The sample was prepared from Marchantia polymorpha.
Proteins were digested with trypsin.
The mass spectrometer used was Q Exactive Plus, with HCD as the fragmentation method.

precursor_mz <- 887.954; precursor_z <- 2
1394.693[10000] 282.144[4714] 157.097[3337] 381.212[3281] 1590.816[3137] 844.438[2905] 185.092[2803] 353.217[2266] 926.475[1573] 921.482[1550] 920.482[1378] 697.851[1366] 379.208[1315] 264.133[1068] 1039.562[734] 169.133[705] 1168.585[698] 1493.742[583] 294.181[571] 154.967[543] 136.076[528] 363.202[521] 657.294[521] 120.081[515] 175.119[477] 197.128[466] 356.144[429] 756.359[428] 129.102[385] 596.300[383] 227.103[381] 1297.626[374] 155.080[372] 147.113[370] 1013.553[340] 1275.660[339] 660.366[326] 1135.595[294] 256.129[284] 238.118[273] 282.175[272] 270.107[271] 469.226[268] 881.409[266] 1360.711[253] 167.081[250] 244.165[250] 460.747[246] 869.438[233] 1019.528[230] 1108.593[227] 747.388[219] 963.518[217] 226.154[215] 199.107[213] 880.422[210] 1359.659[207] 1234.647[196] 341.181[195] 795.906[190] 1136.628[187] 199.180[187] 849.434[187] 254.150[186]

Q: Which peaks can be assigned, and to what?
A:
m/z 175.119: y1
m/z 379.208: y3
m/z 657.294: y5
m/z 756.359: y6
m/z 869.438: y7
m/z 926.475: y8
m/z 1039.562: y9
m/z 1168.585: y10
m/z 1297.626: y11
m/z 1394.693: y12
m/z 697.851: y12²⁺
m/z 1493.742: y13
m/z 747.388: y13²⁺
m/z 1590.816: y14
m/z 795.906: y14²⁺
m/z 844.438: y15²⁺
m/z 185.092: b2
m/z 282.144: b3
m/z 381.212: b4
m/z 849.434: b8
m/z 1019.528: b10
m/z 167.081: b2-H2O
m/z 264.133: b3-H2O
m/z 363.202: b4-H2O
m/z 157.097: a2
m/z 254.150: a3
m/z 353.217: a4
m/z 169.133: internal PV-CO
m/z 197.128: internal PV
m/z 199.107: internal PE-CO
m/z 227.103: internal PE
m/z 294.181: internal PPV
m/z 356.144: internal PEE
m/z 469.226: internal PEEI
m/z 120.081: Imm-F
m/z 136.076: Imm-Y

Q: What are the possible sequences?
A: SPPVPEEIGLVYDFGR - very strong, 99%

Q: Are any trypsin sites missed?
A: Zero.

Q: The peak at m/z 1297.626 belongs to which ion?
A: m/z 1297.626 = y11; the last 11 residues (EEIGLVYDFGR), charge 1+.

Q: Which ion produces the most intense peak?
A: m/z 1394.693 corresponds to y12, i.e. the last 12 residues (PEEIGLVYDFGR), charge 1+.

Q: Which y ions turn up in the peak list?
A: y1, y3, y5, y6, y7, y8, y9, y10, y11, y12, y13, y14 and y15.